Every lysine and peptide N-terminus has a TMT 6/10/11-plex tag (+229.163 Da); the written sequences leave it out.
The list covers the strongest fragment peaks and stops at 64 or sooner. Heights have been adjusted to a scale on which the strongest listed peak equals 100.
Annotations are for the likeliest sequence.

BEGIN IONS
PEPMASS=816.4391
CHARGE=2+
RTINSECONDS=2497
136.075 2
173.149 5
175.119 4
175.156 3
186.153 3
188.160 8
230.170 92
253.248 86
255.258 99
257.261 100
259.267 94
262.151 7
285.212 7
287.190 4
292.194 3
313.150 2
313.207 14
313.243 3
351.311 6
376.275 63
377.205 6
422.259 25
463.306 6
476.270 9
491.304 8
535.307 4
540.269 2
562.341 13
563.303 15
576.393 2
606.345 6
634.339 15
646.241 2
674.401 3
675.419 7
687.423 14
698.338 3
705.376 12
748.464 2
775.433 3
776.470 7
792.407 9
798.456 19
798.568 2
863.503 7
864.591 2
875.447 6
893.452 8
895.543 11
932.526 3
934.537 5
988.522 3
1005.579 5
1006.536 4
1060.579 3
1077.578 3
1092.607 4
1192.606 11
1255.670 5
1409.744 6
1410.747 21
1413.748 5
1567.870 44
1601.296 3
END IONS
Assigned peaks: 376.275 -> y1 +K, 491.304 -> y2 +D, 562.341 -> y3 +A, 675.419 -> y4 +I, 776.470 -> y5 +T, 863.503 -> y6 +S, 934.537 -> y7 +A, 1005.579 -> y8 +A, 1092.607 -> y9 +S, 1255.670 -> y10 +Y, 377.205 -> b1 +M[Oxidation], 540.269 -> b2 +Y, 698.338 -> b4 +SA, 476.270 -> b2-CH4SO, 563.303 -> b3-CH4SO, 634.339 -> b4-CH4SO, 705.376 -> b5-CH4SO, 792.407 -> b6-CH4SO, 893.452 -> b7-CH4SO, 1006.536 -> b8-CH4SO, 1077.578 -> b9-CH4SO, 1192.606 -> b10-CH4SO, 136.075 -> immonium Y, 230.170 -> tag ion
Candidate: M[Oxidation]YSAASTIADK
Assignment confidence: strong
Mods: oxidation on M1; Elemental formula: C65[13C]8H120N14[15N]2O23S; Calculated monoisotopic mass: 1630.8642 Da; Error: -0.3 ppm; Intensity explained: 33%; Backbone bonds with an ion: 10 of 10; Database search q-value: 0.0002; Protein match: Low-temperature-induced 65 kDa protein (KIW84_012911, A0A9D5BIT4); Position in protein: 597-607; Organism: Pisum sativum; Precursor neutral mass: 1630.864 Da

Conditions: Species of origin: Lathyrus oleraceus subsp. oleraceus. The sample: material: seed protein isolate. Protease used: trypsin. The spectra were recorded on Q Exactive.